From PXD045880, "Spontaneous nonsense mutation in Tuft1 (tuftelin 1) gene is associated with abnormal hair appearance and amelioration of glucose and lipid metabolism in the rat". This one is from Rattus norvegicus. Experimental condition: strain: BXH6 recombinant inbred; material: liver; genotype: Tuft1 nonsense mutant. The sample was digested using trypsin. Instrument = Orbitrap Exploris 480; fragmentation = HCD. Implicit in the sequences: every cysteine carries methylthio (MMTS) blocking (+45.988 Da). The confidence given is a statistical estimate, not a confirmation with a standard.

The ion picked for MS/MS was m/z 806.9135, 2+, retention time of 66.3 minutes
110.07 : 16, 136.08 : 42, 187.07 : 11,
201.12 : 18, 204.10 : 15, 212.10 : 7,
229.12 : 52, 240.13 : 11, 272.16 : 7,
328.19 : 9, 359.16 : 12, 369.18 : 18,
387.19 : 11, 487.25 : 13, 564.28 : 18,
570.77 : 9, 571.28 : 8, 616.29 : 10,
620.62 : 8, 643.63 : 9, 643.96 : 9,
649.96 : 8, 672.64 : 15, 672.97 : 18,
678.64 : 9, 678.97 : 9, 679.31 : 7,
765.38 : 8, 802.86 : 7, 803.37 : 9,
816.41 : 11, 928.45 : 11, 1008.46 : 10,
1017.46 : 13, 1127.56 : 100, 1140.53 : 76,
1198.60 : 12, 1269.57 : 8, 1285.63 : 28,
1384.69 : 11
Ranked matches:
1. VEVSAPDVSIEGPEGK, probable, 90%
Mods: none | Molecular formula: C69H113N17O27 | Monoisotopic mass: 1611.7992 Da | Mass error: +8.2 ppm | Explained intensity: 44% | Cleavages seen: 7 of 15 | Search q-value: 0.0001 | Taxon: Rattus norvegicus | Observed mass: 1611.812 Da
Ion assignments:
110.07 : 16 <none>, 136.08 : 42 <none>, 187.07 : 11 <internal EG>,
201.12 : 18 <a2>, 204.10 : 15 <none>, 212.10 : 7 <none>,
229.12 : 52 <b2>, 240.13 : 11 <none>, 272.16 : 7 <none>,
328.19 : 9 <b3>, 359.16 : 12 <none>, 369.18 : 18 <none>,
387.19 : 11 <internal EVSA>, 487.25 : 13 <y5>, 564.28 : 18 <y11++>,
570.77 : 9 <none>, 571.28 : 8 <none>, 616.29 : 10 <y6>,
620.62 : 8 <none>, 643.63 : 9 <none>, 643.96 : 9 <none>,
649.96 : 8 <none>, 672.64 : 15 <none>, 672.97 : 18 <none>,
678.64 : 9 <none>, 678.97 : 9 <none>, 679.31 : 7 <none>,
765.38 : 8 <none>, 802.86 : 7 <none>, 803.37 : 9 <none>,
816.41 : 11 <y8>, 928.45 : 11 <none>, 1008.46 : 10 <none>,
1017.46 : 13 <none>, 1127.56 : 100 <y11>, 1140.53 : 76 <none>,
1198.60 : 12 <y12>, 1269.57 : 8 <none>, 1285.63 : 28 <y13>,
1384.69 : 11 <y14>
Likely also present: IGTAEPDYGALYEGR/2 at m/z 806.39, with b3 272.16, y7 765.38, y8 928.45, y10 1140.53, y11 1269.57